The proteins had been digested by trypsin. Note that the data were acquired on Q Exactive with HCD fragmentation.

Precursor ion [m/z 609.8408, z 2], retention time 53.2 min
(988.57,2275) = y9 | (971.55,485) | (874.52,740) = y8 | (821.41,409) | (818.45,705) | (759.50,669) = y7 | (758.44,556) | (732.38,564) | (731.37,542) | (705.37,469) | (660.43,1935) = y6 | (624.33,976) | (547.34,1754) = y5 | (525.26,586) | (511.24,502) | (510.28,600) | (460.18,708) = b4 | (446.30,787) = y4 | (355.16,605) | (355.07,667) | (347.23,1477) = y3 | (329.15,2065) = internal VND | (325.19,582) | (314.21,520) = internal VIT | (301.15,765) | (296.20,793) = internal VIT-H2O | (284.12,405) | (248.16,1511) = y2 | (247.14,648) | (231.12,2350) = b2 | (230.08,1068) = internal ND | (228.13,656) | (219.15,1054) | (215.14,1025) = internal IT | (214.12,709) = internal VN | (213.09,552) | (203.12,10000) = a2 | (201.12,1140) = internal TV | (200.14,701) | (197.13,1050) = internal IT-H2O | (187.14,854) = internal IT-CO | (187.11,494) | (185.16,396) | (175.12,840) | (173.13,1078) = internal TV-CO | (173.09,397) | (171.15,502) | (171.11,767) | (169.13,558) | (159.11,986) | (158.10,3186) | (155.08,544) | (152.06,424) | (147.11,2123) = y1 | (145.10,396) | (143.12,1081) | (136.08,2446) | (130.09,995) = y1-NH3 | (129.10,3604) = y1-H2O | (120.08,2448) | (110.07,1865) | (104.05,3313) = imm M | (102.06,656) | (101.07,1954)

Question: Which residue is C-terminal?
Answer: Lysine, K.

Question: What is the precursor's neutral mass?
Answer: A neutral mass of 1217.667 Da follows from (m/z − 1.00728) × 2.

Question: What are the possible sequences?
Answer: MVNDVITVVTK
Assignment confidence: 99%